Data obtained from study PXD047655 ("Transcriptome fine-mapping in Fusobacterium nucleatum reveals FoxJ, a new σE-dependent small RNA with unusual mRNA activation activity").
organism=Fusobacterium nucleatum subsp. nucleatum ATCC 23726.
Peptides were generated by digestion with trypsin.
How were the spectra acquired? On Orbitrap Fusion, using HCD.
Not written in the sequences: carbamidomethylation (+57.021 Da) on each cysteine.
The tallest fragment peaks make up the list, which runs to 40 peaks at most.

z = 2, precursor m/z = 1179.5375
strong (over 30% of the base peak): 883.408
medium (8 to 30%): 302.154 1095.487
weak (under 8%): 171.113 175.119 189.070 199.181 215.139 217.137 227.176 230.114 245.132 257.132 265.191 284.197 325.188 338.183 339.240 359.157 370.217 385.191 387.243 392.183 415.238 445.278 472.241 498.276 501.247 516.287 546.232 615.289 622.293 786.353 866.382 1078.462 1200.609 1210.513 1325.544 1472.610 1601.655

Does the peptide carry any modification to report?
None to report.

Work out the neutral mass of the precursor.
2357.060 Da, obtained as 2 × (m/z − 1.00728).

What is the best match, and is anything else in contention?
IGMILTQEFDDPDPGNNYYR
Confidence in the match: very likely
Could also be: IGMITLQEFDDPDPGNNYYR (long shot)

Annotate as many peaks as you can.
mz,ion
883.408,y7
1095.487,y9
302.154,b3
415.238,b4
866.382,y7-NH3
387.243,a4
175.119,y1
1210.513,y10
1472.610,y12
217.137,int. MI-CO
230.114,int. TQ
615.289,y4
338.183,y2
227.176,int. IL
501.247,y3
1325.544,y11
171.113,b2
1078.462,y9-NH3
1601.655,y13
359.157,int. TQE
215.139,int. LT
199.181,int. IL-CO
786.353,y6
189.070,int. GM
245.132,int. MI
472.241,int. LTQE
546.232,int. PGNNY

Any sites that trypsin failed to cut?
None were missed.

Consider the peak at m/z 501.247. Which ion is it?
Peak m/z 501.247 -> y3: the last 3 residues (YYR), charge 1+.

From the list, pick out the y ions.
y1, y2, y3, y4, y6, y7, y9, y10, y11, y12 and y13.